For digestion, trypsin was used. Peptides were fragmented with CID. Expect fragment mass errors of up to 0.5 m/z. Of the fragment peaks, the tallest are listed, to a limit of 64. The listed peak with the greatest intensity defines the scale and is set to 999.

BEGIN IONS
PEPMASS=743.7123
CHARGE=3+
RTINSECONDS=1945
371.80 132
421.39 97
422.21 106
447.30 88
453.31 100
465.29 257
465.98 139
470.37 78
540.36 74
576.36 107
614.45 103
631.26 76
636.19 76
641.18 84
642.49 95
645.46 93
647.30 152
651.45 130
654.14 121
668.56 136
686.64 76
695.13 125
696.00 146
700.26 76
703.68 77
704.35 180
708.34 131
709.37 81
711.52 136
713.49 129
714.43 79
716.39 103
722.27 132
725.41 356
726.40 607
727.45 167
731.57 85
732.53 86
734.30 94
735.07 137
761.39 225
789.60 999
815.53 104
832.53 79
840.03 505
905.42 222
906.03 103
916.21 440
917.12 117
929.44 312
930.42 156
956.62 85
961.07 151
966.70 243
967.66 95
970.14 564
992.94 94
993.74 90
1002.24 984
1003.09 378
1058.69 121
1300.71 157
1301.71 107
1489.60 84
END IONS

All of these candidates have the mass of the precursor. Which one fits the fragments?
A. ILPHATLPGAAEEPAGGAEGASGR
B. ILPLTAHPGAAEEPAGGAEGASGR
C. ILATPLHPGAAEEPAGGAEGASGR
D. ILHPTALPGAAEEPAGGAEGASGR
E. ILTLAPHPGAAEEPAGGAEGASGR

Candidate C. In terms of matched b and y ions, the counts are 13 for A, 13 for B, 15 for C, 13 for D and 13 for E.

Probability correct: 99%
Annotated peaks: 447.30 is y5, 576.36 is y6, 647.30 is y7, 704.35 is y8, 761.39 is y9, 832.53 is y10, 929.44 is y11, 465.29 is y11++, 916.21 is y20++, 966.70 is y21++, 1002.24 is y22++, 668.56 is y22+++, 1058.69 is y23++, 422.21 is b8++, 1300.71 is b13, 735.07 is b15++, 815.53 is a8, 930.42 is y11 isotope, 1301.71 is b13 isotope